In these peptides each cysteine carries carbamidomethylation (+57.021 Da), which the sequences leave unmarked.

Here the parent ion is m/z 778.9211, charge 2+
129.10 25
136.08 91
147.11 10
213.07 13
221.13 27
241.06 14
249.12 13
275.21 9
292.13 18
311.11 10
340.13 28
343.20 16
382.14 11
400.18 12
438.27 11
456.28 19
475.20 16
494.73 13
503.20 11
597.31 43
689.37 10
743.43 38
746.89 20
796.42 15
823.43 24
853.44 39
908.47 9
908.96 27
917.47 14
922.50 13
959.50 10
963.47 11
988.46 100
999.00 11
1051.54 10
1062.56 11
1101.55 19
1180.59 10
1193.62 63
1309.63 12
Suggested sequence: TALGIIPCGSGNGLAR - 0.60
Peak annotations: 343.20 b4, 438.27 b5-H2O, 456.28 b5, 494.73 y10++, 988.46 y10, 1101.55 y11, 1180.59 b13-H2O

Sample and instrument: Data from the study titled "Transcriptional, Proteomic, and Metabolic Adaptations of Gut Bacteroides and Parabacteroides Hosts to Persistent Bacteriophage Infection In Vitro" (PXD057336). The digestion used trypsin. The instrument was Orbitrap Exploris 480, and the fragmentation method was HCD.